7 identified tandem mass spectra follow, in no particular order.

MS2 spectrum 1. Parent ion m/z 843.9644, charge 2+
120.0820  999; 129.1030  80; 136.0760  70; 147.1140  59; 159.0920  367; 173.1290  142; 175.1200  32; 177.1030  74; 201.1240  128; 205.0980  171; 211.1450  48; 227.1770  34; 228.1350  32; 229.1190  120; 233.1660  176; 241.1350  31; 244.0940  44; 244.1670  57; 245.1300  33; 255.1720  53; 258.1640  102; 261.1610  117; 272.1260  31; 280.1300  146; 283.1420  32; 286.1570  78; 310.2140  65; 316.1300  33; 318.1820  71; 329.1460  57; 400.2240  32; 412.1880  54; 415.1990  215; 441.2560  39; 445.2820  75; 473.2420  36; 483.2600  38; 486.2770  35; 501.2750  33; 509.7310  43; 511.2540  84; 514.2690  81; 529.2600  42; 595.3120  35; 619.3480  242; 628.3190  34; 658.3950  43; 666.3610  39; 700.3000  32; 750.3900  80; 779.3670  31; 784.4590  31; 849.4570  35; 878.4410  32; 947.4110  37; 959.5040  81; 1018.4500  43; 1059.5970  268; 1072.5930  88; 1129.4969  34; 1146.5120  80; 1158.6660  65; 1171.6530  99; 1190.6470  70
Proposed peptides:
  TVGDGVVPLVMPFVEK [0.90]
Identified fragments:
120.0820  999 "imm(F)"; 129.1030  80 "y1-H2O"; 136.0760  70 "n/a"; 147.1140  59 "y1"; 159.0920  367 "n/a"; 173.1290  142 "a2"; 175.1200  32 "n/a"; 177.1030  74 "n/a"; 201.1240  128 "b2"; 205.0980  171 "n/a"; 211.1450  48 "n/a"; 227.1770  34 "n/a"; 228.1350  32 "n/a"; 229.1190  120 "n/a"; 233.1660  176 "n/a"; 241.1350  31 "n/a"; 244.0940  44 "n/a"; 244.1670  57 "n/a"; 245.1300  33 "n/a"; 255.1720  53 "n/a"; 258.1640  102 "n/a"; 261.1610  117 "n/a"; 272.1260  31 "internal-VGD"; 280.1300  146 "n/a"; 283.1420  32 "n/a"; 286.1570  78 "n/a"; 310.2140  65 "internal-VPL"; 316.1300  33 "n/a"; 318.1820  71 "n/a"; 329.1460  57 "internal-VGDG"; 400.2240  32 "n/a"; 412.1880  54 "b5-H2O"; 415.1990  215 "n/a"; 441.2560  39 "internal-PLVM"; 445.2820  75 "n/a"; 473.2420  36 "internal-PFVE"; 483.2600  38 "n/a"; 486.2770  35 "n/a"; 501.2750  33 "n/a"; 509.7310  43 "n/a"; 511.2540  84 "b6-H2O"; 514.2690  81 "n/a"; 529.2600  42 "b6"; 595.3120  35 "n/a"; 619.3480  242 "y5"; 628.3190  34 "n/a"; 658.3950  43 "n/a"; 666.3610  39 "n/a"; 700.3000  32 "n/a"; 750.3900  80 "y6"; 779.3670  31 "n/a"; 784.4590  31 "n/a"; 849.4570  35 "y7"; 878.4410  32 "n/a"; 947.4110  37 "n/a"; 959.5040  81 "n/a"; 1018.4500  43 "n/a"; 1059.5970  268 "y9"; 1072.5930  88 "n/a"; 1129.4969  34 "n/a"; 1146.5120  80 "n/a"; 1158.6660  65 "y10"; 1171.6530  99 "n/a"; 1190.6470  70 "n/a"

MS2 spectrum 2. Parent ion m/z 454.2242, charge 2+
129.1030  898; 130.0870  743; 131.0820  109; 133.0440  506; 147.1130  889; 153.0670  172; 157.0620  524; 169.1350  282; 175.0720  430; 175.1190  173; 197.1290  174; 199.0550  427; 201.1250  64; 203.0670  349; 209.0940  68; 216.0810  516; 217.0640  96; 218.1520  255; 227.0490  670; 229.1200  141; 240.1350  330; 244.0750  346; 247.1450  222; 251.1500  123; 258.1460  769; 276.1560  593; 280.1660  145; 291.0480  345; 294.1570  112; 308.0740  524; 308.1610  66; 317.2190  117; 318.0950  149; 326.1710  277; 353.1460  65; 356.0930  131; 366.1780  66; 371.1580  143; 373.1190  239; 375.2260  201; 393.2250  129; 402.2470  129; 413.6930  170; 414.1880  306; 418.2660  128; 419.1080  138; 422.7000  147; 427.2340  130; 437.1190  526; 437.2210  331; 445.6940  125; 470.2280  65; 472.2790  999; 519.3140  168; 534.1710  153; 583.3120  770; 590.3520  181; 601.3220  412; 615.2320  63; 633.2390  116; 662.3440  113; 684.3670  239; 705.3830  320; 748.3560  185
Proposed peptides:
  SDDATTVAK [0.99]
Identified fragments:
129.1030  898 "y1-H2O"; 130.0870  743 "y1-NH3"; 131.0820  109 "n/a"; 133.0440  506 "n/a"; 147.1130  889 "y1"; 153.0670  172 "n/a"; 157.0620  524 "n/a"; 169.1350  282 "n/a"; 175.0720  430 "a2"; 175.1190  173 "n/a"; 197.1290  174 "n/a"; 199.0550  427 "n/a"; 201.1250  64 "y2-NH3"; 203.0670  349 "b2"; 209.0940  68 "n/a"; 216.0810  516 "n/a"; 217.0640  96 "n/a"; 218.1520  255 "y2"; 227.0490  670 "n/a"; 229.1200  141 "n/a"; 240.1350  330 "n/a"; 244.0750  346 "n/a"; 247.1450  222 "n/a"; 251.1500  123 "n/a"; 258.1460  769 "n/a"; 276.1560  593 "n/a"; 280.1660  145 "n/a"; 291.0480  345 "n/a"; 294.1570  112 "n/a"; 308.0740  524 "n/a"; 308.1610  66 "n/a"; 317.2190  117 "y3"; 318.0950  149 "b3"; 326.1710  277 "n/a"; 353.1460  65 "n/a"; 356.0930  131 "n/a"; 366.1780  66 "n/a"; 371.1580  143 "n/a"; 373.1190  239 "n/a"; 375.2260  201 "n/a"; 393.2250  129 "n/a"; 402.2470  129 "n/a"; 413.6930  170 "n/a"; 414.1880  306 "n/a"; 418.2660  128 "y4"; 419.1080  138 "n/a"; 422.7000  147 "n/a"; 427.2340  130 "n/a"; 437.1190  526 "n/a"; 437.2210  331 "n/a"; 445.6940  125 "n/a"; 470.2280  65 "n/a"; 472.2790  999 "n/a"; 519.3140  168 "y5"; 534.1710  153 "n/a"; 583.3120  770 "n/a"; 590.3520  181 "y6"; 601.3220  412 "n/a"; 615.2320  63 "n/a"; 633.2390  116 "n/a"; 662.3440  113 "n/a"; 684.3670  239 "n/a"; 705.3830  320 "y7"; 748.3560  185 "n/a"

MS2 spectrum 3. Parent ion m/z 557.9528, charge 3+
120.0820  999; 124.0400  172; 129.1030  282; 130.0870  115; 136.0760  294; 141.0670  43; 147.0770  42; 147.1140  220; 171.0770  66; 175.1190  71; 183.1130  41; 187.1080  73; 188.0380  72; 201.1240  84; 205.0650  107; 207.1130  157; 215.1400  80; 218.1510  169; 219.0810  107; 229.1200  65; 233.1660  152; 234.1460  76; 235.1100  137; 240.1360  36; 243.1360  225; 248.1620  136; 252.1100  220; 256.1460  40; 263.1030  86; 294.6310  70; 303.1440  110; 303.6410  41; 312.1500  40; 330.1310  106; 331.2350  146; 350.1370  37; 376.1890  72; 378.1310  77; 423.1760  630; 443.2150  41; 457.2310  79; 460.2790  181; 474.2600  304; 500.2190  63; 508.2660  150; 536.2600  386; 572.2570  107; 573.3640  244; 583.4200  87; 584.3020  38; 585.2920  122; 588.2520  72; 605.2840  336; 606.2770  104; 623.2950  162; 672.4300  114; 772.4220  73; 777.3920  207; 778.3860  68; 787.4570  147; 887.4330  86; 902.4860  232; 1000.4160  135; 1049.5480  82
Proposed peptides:
  HNGNISFDDVIEIAK [0.99]
Identified fragments:
120.0820  999 "imm(F)"; 124.0400  172 "n/a"; 129.1030  282 "y1-H2O"; 130.0870  115 "y1-NH3"; 136.0760  294 "n/a"; 141.0670  43 "n/a"; 147.0770  42 "n/a"; 147.1140  220 "y1"; 171.0770  66 "n/a"; 175.1190  71 "n/a"; 183.1130  41 "n/a"; 187.1080  73 "n/a"; 188.0380  72 "n/a"; 201.1240  84 "y2-NH3"; 205.0650  107 "n/a"; 207.1130  157 "internal-SF-CO"; 215.1400  80 "internal-IE-CO"; 218.1510  169 "y2"; 219.0810  107 "n/a"; 229.1200  65 "n/a"; 233.1660  152 "n/a"; 234.1460  76 "n/a"; 235.1100  137 "internal-SF"; 240.1360  36 "n/a"; 243.1360  225 "internal-IE"; 248.1620  136 "n/a"; 252.1100  220 "b2"; 256.1460  40 "n/a"; 263.1030  86 "internal-FD"; 294.6310  70 "n/a"; 303.1440  110 "b6-H2O^2"; 303.6410  41 "n/a"; 312.1500  40 "b6^2"; 330.1310  106 "internal-DDV"; 331.2350  146 "y3"; 350.1370  37 "internal-SFD"; 376.1890  72 "n/a"; 378.1310  77 "internal-FDD"; 423.1760  630 "b4"; 443.2150  41 "internal-DDVI"; 457.2310  79 "internal-DVIE"; 460.2790  181 "y4"; 474.2600  304 "n/a"; 500.2190  63 "n/a"; 508.2660  150 "a5"; 536.2600  386 "b5"; 572.2570  107 "n/a"; 573.3640  244 "y5"; 583.4200  87 "n/a"; 584.3020  38 "n/a"; 585.2920  122 "n/a"; 588.2520  72 "n/a"; 605.2840  336 "b6-H2O"; 606.2770  104 "n/a"; 623.2950  162 "b6"; 672.4300  114 "y6"; 772.4220  73 "n/a"; 777.3920  207 "n/a"; 778.3860  68 "n/a"; 787.4570  147 "y7"; 887.4330  86 "n/a"; 902.4860  232 "y8"; 1000.4160  135 "b9"; 1049.5480  82 "y9"

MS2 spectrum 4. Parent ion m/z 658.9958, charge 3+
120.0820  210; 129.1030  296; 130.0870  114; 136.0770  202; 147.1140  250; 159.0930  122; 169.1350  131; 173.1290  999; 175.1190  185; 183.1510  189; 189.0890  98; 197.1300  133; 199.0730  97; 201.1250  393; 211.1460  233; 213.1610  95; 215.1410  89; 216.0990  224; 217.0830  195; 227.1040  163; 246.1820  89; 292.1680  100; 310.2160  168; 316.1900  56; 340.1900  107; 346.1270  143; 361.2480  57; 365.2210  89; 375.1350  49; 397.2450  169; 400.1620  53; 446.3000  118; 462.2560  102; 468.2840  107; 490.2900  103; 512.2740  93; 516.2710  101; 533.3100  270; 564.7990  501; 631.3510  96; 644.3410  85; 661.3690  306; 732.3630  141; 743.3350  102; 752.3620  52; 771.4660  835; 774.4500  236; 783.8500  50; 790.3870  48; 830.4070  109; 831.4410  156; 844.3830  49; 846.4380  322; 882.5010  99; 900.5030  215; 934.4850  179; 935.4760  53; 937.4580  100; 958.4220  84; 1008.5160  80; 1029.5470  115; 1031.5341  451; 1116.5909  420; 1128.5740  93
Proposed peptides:
  VPLVLM(+15.99)NSFNTHDDTQK [0.90]
Identified fragments:
120.0820  210 "imm(F)"; 129.1030  296 "y1-H2O"; 130.0870  114 "y1-NH3"; 136.0770  202 "n/a"; 147.1140  250 "y1"; 159.0930  122 "n/a"; 169.1350  131 "a2"; 173.1290  999 "n/a"; 175.1190  185 "n/a"; 183.1510  189 "n/a"; 189.0890  98 "n/a"; 197.1300  133 "b2"; 199.0730  97 "n/a"; 201.1250  393 "n/a"; 211.1460  233 "n/a"; 213.1610  95 "n/a"; 215.1410  89 "n/a"; 216.0990  224 "n/a"; 217.0830  195 "n/a"; 227.1040  163 "n/a"; 246.1820  89 "n/a"; 292.1680  100 "n/a"; 310.2160  168 "b3"; 316.1900  56 "n/a"; 340.1900  107 "n/a"; 346.1270  143 "n/a"; 361.2480  57 "n/a"; 365.2210  89 "n/a"; 375.1350  49 "n/a"; 397.2450  169 "n/a"; 400.1620  53 "n/a"; 446.3000  118 "n/a"; 462.2560  102 "n/a"; 468.2840  107 "n/a"; 490.2900  103 "n/a"; 512.2740  93 "n/a"; 516.2710  101 "n/a"; 533.3100  270 "n/a"; 564.7990  501 "n/a"; 631.3510  96 "n/a"; 644.3410  85 "n/a"; 661.3690  306 "n/a"; 732.3630  141 "n/a"; 743.3350  102 "y6"; 752.3620  52 "n/a"; 771.4660  835 "n/a"; 774.4500  236 "n/a"; 783.8500  50 "y13^2"; 790.3870  48 "n/a"; 830.4070  109 "n/a"; 831.4410  156 "n/a"; 844.3830  49 "y7"; 846.4380  322 "n/a"; 882.5010  99 "n/a"; 900.5030  215 "n/a"; 934.4850  179 "n/a"; 935.4760  53 "n/a"; 937.4580  100 "n/a"; 958.4220  84 "y8"; 1008.5160  80 "n/a"; 1029.5470  115 "n/a"; 1031.5341  451 "n/a"; 1116.5909  420 "n/a"; 1128.5740  93 "n/a"

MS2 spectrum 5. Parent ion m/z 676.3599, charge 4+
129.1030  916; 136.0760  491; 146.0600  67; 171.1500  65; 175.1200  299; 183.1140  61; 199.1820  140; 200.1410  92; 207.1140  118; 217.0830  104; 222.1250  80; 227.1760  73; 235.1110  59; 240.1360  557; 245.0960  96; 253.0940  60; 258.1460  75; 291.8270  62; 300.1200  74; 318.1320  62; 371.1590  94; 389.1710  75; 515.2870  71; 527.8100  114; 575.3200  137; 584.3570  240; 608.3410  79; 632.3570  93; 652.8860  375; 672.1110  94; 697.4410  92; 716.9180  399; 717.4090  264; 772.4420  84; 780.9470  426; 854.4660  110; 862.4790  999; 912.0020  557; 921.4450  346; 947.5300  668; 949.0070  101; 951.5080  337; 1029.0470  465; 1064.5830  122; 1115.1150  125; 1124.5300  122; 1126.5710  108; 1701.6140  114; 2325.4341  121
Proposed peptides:
  EKSETAYAVYQQHLSNRPVNVLR [0.99]
Identified fragments:
129.1030  916 "n/a"; 136.0760  491 "imm(Y)"; 146.0600  67 "n/a"; 171.1500  65 "n/a"; 175.1200  299 "y1"; 183.1140  61 "n/a"; 199.1820  140 "n/a"; 200.1410  92 "n/a"; 207.1140  118 "internal-AY-CO"; 217.0830  104 "internal-SE"; 222.1250  80 "n/a"; 227.1760  73 "n/a"; 235.1110  59 "internal-AY"; 240.1360  557 "b2-H2O"; 245.0960  96 "n/a"; 253.0940  60 "n/a"; 258.1460  75 "b2"; 291.8270  62 "n/a"; 300.1200  74 "internal-SET-H2O"; 318.1320  62 "internal-SET"; 371.1590  94 "n/a"; 389.1710  75 "internal-SETA"; 515.2870  71 "n/a"; 527.8100  114 "y9^2"; 575.3200  137 "y14^3"; 584.3570  240 "y10^2"; 608.3410  79 "y15^3"; 632.3570  93 "n/a"; 652.8860  375 "y11^2"; 672.1110  94 "precursor-NH3^4"; 697.4410  92 "y6"; 716.9180  399 "y12^2"; 717.4090  264 "n/a"; 772.4420  84 "y13-NH3^2"; 780.9470  426 "y13^2"; 854.4660  110 "n/a"; 862.4790  999 "y14^2"; 912.0020  557 "y15^2"; 921.4450  346 "n/a"; 947.5300  668 "y16^2"; 949.0070  101 "n/a"; 951.5080  337 "n/a"; 1029.0470  465 "y17^2"; 1064.5830  122 "y18^2"; 1115.1150  125 "y19^2"; 1124.5300  122 "b10-H2O"; 1126.5710  108 "n/a"; 1701.6140  114 "n/a"; 2325.4341  121 "n/a"

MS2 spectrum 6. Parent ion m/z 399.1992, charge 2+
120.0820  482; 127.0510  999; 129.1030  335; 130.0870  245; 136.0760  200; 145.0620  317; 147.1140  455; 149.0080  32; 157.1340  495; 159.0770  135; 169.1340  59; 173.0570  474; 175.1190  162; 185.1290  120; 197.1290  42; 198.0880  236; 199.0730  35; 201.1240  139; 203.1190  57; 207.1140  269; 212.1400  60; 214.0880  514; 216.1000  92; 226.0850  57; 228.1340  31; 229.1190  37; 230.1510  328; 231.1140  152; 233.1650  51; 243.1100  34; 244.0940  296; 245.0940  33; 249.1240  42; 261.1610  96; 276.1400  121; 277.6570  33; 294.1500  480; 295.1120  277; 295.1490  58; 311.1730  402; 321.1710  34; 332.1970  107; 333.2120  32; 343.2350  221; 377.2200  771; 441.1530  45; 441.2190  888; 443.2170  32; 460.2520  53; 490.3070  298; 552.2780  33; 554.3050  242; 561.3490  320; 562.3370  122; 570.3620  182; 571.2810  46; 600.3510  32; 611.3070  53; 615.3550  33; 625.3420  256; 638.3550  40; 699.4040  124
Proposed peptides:
  GDAIFM(+15.99)K [0.99]
Identified fragments:
120.0820  482 "imm(F)"; 127.0510  999 "n/a"; 129.1030  335 "y1-H2O"; 130.0870  245 "y1-NH3"; 136.0760  200 "n/a"; 145.0620  317 "a2"; 147.1140  455 "y1"; 149.0080  32 "n/a"; 157.1340  495 "n/a"; 159.0770  135 "n/a"; 169.1340  59 "n/a"; 173.0570  474 "b2"; 175.1190  162 "n/a"; 185.1290  120 "n/a"; 197.1290  42 "n/a"; 198.0880  236 "n/a"; 199.0730  35 "n/a"; 201.1240  139 "n/a"; 203.1190  57 "n/a"; 207.1140  269 "n/a"; 212.1400  60 "n/a"; 214.0880  514 "n/a"; 216.1000  92 "a3"; 226.0850  57 "b3-H2O"; 228.1340  31 "n/a"; 229.1190  37 "n/a"; 230.1510  328 "y2-CH4SO"; 231.1140  152 "n/a"; 233.1650  51 "n/a"; 243.1100  34 "n/a"; 244.0940  296 "b3"; 245.0940  33 "n/a"; 249.1240  42 "n/a"; 261.1610  96 "n/a"; 276.1400  121 "y2-H2O"; 277.6570  33 "y4^2"; 294.1500  480 "y2"; 295.1120  277 "n/a"; 295.1490  58 "n/a"; 311.1730  402 "n/a"; 321.1710  34 "n/a"; 332.1970  107 "internal-AIF"; 333.2120  32 "n/a"; 343.2350  221 "n/a"; 377.2200  771 "y3-CH4SO"; 441.1530  45 "n/a"; 441.2190  888 "y3"; 443.2170  32 "n/a"; 460.2520  53 "n/a"; 490.3070  298 "y4-CH4SO"; 552.2780  33 "n/a"; 554.3050  242 "y4"; 561.3490  320 "n/a"; 562.3370  122 "n/a"; 570.3620  182 "n/a"; 571.2810  46 "n/a"; 600.3510  32 "n/a"; 611.3070  53 "n/a"; 615.3550  33 "n/a"; 625.3420  256 "y5"; 638.3550  40 "n/a"; 699.4040  124 "n/a"

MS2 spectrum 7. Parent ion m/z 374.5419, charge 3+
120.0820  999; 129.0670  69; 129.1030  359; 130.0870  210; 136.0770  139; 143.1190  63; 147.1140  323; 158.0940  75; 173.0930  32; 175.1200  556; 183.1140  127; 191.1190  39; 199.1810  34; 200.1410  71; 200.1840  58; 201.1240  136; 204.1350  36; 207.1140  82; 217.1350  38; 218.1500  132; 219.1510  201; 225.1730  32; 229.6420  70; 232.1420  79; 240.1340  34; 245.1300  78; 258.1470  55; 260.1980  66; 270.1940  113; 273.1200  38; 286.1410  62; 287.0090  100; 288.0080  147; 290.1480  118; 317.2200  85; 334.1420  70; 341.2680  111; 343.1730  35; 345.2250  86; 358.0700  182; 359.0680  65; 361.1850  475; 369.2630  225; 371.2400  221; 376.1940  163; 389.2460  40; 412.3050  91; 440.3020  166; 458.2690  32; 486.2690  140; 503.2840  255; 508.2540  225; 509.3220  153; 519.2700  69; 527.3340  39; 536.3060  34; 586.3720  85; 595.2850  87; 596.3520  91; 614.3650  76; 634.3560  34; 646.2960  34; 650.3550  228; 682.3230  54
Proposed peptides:
  RLVASSFADR [0.99]
Identified fragments:
120.0820  999 "imm(F)"; 129.0670  69 "n/a"; 129.1030  359 "n/a"; 130.0870  210 "n/a"; 136.0770  139 "n/a"; 143.1190  63 "n/a"; 147.1140  323 "n/a"; 158.0940  75 "y1-NH3"; 173.0930  32 "n/a"; 175.1200  556 "y1"; 183.1140  127 "n/a"; 191.1190  39 "n/a"; 199.1810  34 "n/a"; 200.1410  71 "n/a"; 200.1840  58 "n/a"; 201.1240  136 "n/a"; 204.1350  36 "n/a"; 207.1140  82 "n/a"; 217.1350  38 "n/a"; 218.1500  132 "n/a"; 219.1510  201 "n/a"; 225.1730  32 "n/a"; 229.6420  70 "n/a"; 232.1420  79 "n/a"; 240.1340  34 "internal-VAS-H2O"; 245.1300  78 "n/a"; 258.1470  55 "internal-VAS"; 260.1980  66 "n/a"; 270.1940  113 "b2"; 273.1200  38 "y2-NH3"; 286.1410  62 "n/a"; 287.0090  100 "n/a"; 288.0080  147 "n/a"; 290.1480  118 "y2"; 317.2200  85 "n/a"; 334.1420  70 "internal-FAD"; 341.2680  111 "a3"; 343.1730  35 "y3-H2O"; 345.2250  86 "n/a"; 358.0700  182 "n/a"; 359.0680  65 "n/a"; 361.1850  475 "y3"; 369.2630  225 "b3"; 371.2400  221 "n/a"; 376.1940  163 "n/a"; 389.2460  40 "n/a"; 412.3050  91 "a4"; 440.3020  166 "b4"; 458.2690  32 "n/a"; 486.2690  140 "n/a"; 503.2840  255 "n/a"; 508.2540  225 "y4"; 509.3220  153 "b5-H2O"; 519.2700  69 "n/a"; 527.3340  39 "b5"; 536.3060  34 "n/a"; 586.3720  85 "a6"; 595.2850  87 "y5"; 596.3520  91 "b6-H2O"; 614.3650  76 "b6"; 634.3560  34 "n/a"; 646.2960  34 "n/a"; 650.3550  228 "n/a"; 682.3230  54 "y6"

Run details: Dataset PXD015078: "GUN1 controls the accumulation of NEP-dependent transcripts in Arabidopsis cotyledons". Taxonomy: Arabidopsis thaliana. Cleaved with trypsin. Spectrometer: Q Exactive.